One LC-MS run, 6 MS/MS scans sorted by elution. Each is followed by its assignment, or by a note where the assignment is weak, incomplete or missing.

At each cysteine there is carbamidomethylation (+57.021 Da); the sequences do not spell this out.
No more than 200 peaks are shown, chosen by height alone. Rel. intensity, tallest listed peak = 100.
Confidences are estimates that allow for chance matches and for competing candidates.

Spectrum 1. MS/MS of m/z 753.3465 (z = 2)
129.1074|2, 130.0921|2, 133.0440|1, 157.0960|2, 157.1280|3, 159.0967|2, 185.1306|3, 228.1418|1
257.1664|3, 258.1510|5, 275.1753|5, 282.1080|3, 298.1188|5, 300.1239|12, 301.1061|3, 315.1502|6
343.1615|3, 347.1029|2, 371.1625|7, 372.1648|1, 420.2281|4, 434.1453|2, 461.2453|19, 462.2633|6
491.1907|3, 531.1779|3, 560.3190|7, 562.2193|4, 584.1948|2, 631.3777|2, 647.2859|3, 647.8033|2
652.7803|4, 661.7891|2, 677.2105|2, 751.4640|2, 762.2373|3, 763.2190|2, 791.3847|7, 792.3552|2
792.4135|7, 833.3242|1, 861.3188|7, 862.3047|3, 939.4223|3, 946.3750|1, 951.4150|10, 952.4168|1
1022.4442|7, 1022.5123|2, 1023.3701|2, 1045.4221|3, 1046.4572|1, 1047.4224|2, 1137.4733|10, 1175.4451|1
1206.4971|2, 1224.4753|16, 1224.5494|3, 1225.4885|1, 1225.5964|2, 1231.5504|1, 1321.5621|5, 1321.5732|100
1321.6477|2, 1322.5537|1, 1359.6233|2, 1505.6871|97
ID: LAPSDACCAVWQK
Reliability: 0.99
Fragment annotation: [(133.04, "imm C(cam)"), (185.13, "b2"), (275.18, "y2"), (461.25, "y3"), (560.32, "y4"), (652.78, "y11-NH3 2+"), (791.38, "y6"), (946.38, "b9"), (951.42, "y7"), (952.42, "y7 isotope"), (1022.44, "y8"), (1045.42, "b10"), (1137.47, "y9"), (1206.50, "y10-H2O"), (1321.56, "y11"), (1505.69, "precursor")]

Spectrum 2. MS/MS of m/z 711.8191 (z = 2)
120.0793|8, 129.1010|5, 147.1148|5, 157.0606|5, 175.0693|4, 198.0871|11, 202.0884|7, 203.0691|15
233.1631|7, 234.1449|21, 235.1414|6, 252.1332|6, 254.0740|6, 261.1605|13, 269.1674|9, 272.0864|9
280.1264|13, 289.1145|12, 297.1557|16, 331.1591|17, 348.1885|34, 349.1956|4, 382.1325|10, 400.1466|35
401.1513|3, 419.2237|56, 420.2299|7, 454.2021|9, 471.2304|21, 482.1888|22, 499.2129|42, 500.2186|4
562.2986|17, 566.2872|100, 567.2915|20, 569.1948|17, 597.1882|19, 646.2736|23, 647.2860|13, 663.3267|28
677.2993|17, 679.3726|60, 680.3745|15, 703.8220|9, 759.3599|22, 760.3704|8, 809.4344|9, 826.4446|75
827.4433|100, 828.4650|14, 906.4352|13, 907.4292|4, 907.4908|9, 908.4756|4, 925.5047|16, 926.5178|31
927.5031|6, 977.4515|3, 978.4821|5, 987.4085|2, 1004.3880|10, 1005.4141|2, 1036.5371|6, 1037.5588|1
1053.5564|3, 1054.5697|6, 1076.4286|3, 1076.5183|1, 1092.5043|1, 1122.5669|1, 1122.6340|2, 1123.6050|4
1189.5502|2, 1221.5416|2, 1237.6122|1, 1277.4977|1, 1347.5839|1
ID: SDS(+79.97)QVFLFANSK
Reliability: 0.90
Not ruled out: S(+79.97)DSQVFLFANSK 0.10
Fragment annotation for the first candidate: [(120.08, "imm F"), (129.10, "y1-H2O"), (147.11, "y1"), (175.07, "a2"), (203.07, "b2"), (233.16, "internal FL-CO"), (234.14, "y2"), (261.16, "internal FL"), (272.09, "b3-H3PO4"), (331.16, "y3-NH3"), (348.19, "y3"), (349.20, "y3 isotope"), (400.15, "b4-H3PO4"), (401.15, "b4-H3PO4 isotope"), (419.22, "y4"), (420.23, "y4 isotope"), (499.21, "b5-H3PO4"), (500.22, "b5-H3PO4 isotope"), (566.29, "y5"), (567.29, "y5 isotope"), (569.19, "a5"), (597.19, "b5"), (646.27, "b6-H3PO4"), (679.37, "y6"), (680.37, "y6 isotope"), (759.36, "b7-H3PO4"), (809.43, "y7-NH3"), (826.44, "y7"), (906.44, "b8-H3PO4"), (907.49, "y8-H2O"), (908.48, "y8-NH3"), (925.50, "y8"), (977.45, "b9-H3PO4"), (1036.54, "y9-NH3"), (1053.56, "y9"), (1237.61, "y11-H3PO4")]

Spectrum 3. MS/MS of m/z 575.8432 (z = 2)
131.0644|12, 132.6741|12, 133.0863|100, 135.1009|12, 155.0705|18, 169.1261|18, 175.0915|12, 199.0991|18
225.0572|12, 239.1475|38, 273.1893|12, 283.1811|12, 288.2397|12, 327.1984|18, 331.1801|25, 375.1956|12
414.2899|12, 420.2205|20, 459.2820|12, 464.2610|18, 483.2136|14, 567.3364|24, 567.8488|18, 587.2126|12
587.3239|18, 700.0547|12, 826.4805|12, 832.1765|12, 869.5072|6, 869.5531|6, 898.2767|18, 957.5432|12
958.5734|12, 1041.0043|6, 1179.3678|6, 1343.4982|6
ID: AAAIEKVHRR
Reliability: 0.60
Fragment annotation: [(327.20, "b4"), (567.34, "y4"), (958.57, "b9-H2O")]

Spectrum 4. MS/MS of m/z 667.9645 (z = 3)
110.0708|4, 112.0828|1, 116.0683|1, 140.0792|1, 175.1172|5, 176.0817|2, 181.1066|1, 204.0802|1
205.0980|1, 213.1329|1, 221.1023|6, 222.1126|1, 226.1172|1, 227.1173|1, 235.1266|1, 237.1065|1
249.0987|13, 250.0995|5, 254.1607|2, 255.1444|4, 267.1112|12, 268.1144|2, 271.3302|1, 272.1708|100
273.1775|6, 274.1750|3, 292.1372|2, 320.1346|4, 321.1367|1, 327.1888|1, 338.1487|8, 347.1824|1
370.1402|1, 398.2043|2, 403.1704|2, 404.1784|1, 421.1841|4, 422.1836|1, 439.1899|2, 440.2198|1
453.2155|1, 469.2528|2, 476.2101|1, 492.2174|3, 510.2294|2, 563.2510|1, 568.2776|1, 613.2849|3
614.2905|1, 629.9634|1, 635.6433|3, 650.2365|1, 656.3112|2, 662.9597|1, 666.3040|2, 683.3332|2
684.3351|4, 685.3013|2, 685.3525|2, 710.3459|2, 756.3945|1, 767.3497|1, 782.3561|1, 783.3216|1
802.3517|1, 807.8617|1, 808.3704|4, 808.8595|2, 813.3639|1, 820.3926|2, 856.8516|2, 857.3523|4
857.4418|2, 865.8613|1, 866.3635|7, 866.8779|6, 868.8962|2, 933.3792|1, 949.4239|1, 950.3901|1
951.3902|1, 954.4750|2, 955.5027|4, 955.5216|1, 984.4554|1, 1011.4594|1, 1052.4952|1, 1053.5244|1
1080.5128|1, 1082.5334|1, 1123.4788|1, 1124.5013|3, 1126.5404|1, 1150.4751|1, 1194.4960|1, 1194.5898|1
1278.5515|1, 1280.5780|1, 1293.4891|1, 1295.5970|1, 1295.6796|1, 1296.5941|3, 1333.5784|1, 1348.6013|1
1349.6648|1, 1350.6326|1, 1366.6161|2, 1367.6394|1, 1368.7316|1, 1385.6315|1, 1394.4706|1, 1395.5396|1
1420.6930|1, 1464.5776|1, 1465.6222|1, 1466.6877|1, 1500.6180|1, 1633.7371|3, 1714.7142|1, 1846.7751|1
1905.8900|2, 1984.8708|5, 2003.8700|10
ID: EHATAASY(+79.97)HPTAGAAVDPR
Reliability: 0.75
Not ruled out: EHATAAS(+79.97)YHPTAGAAVDPR 0.20
Fragment annotation for the first candidate: [(110.07, "imm H"), (175.12, "y1"), (235.13, "y4-NH3 2+"), (249.10, "b2-H2O"), (250.10, "b2-H2O isotope"), (254.16, "y2-H2O"), (255.14, "y2-NH3"), (267.11, "b2"), (268.11, "b2 isotope"), (272.17, "y2"), (320.13, "b3-H2O"), (321.14, "b3-H2O isotope"), (338.15, "b3"), (421.18, "b4-H2O"), (422.18, "b4-H2O isotope"), (439.19, "b4"), (492.22, "b5-H2O"), (510.23, "b5"), (563.25, "b6-H2O"), (685.35, "y7"), (756.39, "y8"), (782.36, "y15 2+"), (856.85, "b17-H2O 2+"), (857.35, "b17-H2O 2+ isotope"), (857.44, "y9"), (865.86, "b17 2+"), (954.48, "y10")]

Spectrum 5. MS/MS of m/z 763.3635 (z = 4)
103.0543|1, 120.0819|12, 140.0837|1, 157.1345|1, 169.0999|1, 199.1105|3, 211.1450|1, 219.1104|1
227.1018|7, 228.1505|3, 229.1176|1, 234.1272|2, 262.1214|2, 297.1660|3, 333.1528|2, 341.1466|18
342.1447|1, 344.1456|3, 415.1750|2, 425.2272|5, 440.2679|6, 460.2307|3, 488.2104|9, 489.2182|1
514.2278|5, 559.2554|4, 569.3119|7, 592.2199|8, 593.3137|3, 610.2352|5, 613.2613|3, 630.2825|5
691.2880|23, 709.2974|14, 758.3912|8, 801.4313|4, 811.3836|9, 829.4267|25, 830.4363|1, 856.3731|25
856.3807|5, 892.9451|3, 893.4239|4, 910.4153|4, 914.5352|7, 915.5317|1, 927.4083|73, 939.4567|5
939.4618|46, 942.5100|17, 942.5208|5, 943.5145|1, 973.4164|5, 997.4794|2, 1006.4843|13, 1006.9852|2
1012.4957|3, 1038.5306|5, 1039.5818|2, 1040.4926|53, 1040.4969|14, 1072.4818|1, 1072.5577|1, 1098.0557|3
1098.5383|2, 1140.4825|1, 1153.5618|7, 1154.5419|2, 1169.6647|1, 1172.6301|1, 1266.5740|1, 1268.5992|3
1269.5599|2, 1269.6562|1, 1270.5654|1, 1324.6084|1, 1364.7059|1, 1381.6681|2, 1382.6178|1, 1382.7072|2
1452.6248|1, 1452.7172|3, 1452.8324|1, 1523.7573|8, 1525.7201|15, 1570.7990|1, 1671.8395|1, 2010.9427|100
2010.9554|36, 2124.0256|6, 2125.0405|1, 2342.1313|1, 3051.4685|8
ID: RAS(+79.97)QSVFALPENFAALDDVPASDEHRK
Reliability: 0.99
Fragment annotation: [(120.08, "imm F"), (211.15, "internal LP"), (227.10, "internal PE"), (229.12, "internal LD"), (297.17, "b3-H3PO4"), (333.15, "internal NFA"), (341.15, "internal PEN"), (344.15, "internal LDD"), (425.23, "b4-H3PO4"), (440.27, "y3"), (488.21, "internal PENF"), (489.22, "internal PENF isotope"), (559.26, "internal PENFA"), (569.31, "y4"), (592.22, "b5-H2O"), (610.24, "b5"), (691.29, "b6-H2O"), (709.30, "b6"), (758.39, "b7-H3PO4"), (829.43, "b8-H3PO4"), (830.44, "b8-H3PO4 isotope"), (856.37, "b7"), (892.95, "y16 2+"), (927.41, "b8"), (939.46, "y8"), (942.52, "b9-H3PO4"), (997.48, "y18-NH3 2+"), (1012.50, "a9"), (1038.53, "y9"), (1039.58, "b10-H3PO4"), (1040.49, "b9"), (1098.06, "y20 2+"), (1153.56, "y10"), (1266.57, "b11"), (1268.60, "y11"), (1381.67, "y12"), (1452.72, "y13"), (1523.76, "y14"), (1525.72, "precursor 2+"), (2010.96, "y18"), (2124.03, "y19"), (2125.04, "y19 isotope"), (2342.13, "y21")]

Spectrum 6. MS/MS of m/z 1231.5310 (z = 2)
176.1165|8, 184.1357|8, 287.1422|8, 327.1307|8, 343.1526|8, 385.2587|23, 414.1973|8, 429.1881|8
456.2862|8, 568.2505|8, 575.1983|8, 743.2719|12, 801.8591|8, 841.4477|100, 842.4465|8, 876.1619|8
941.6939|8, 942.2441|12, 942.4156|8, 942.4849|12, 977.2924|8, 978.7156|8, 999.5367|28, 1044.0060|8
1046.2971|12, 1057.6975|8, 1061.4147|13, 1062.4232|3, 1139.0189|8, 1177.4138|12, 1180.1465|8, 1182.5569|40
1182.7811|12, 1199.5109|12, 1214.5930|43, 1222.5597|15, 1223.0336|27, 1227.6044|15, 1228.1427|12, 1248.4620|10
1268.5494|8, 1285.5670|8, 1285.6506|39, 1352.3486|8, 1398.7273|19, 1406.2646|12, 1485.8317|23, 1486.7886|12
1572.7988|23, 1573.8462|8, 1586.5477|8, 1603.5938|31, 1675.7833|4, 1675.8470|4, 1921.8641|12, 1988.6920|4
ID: NAS(+79.97)TSSDM(+15.99)SSLASQGTPSNSAPLR
Reliability: 0.30
Not ruled out: NASTS(+79.97)SDM(+15.99)SSLASQGTPSNSAPLR 0.30; NAST(+79.97)SSDM(+15.99)SSLASQGTPSNSAPLR 0.15; NASTSS(+79.97)DM(+15.99)SSLASQGTPSNSAPLR 0.15
Fragment annotation for the first candidate: [(385.26, "y3"), (456.29, "y4"), (841.45, "y8"), (842.45, "y8 isotope"), (942.48, "y9"), (977.29, "b9"), (999.54, "y10"), (1046.30, "b10-H2O"), (1177.41, "b11"), (1182.56, "precursor-H3PO4 2+"), (1214.59, "y12"), (1223.03, "precursor-NH3 2+"), (1248.46, "b12"), (1285.65, "y13"), (1398.73, "y14"), (1572.80, "y16"), (1603.59, "b16-H2O"), (1921.86, "y19")]

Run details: Cleavage enzyme: trypsin. The mass spectrometer was TripleTOF 5600.